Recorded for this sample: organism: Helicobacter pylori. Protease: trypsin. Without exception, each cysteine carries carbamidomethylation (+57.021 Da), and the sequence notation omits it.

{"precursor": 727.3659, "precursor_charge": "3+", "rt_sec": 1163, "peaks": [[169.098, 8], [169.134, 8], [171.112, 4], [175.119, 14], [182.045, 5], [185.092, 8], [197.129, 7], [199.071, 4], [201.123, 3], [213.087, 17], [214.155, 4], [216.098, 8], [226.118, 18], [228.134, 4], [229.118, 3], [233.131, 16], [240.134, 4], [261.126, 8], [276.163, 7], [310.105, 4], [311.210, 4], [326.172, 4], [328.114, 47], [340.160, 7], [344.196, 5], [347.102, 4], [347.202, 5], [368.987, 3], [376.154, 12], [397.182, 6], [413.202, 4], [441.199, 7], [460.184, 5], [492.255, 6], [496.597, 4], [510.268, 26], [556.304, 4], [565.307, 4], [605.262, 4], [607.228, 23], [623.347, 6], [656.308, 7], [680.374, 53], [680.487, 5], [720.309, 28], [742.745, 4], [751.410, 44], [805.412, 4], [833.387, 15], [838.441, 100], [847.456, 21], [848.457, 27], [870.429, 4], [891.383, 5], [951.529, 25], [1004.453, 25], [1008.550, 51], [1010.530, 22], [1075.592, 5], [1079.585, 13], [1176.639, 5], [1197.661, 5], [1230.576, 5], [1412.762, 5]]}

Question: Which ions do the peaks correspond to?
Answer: 175.12 y1 | 276.16 y2 | 347.20 y3 | 510.27 y4 | 623.35 y5 | 680.37 y6 | 751.41 y7 | 838.44 y8 | 951.53 y9 | 1008.55 y10 | 1079.59 y11 | 1176.64 y12 | 261.13 b2 | 376.15 b3 | 607.23 b5 | 720.31 b6 | 833.39 b7 | 1004.45 b10 | 492.26 y4-H2O | 197.13 b2-CH4SO | 656.31 b6-CH4SO | 233.13 a2 | 169.10 int(PA) | 171.11 int(IG) | 201.12 int(LS) | 216.10 int(SAG) | 226.12 int(GPA) | 228.13 int(IGG) | 229.12 int(ID) | 347.10 int(DCA) | 460.18 int(IDCA)

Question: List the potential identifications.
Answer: M(ox)IDCAIIGGGPAGLSAGLYATR, high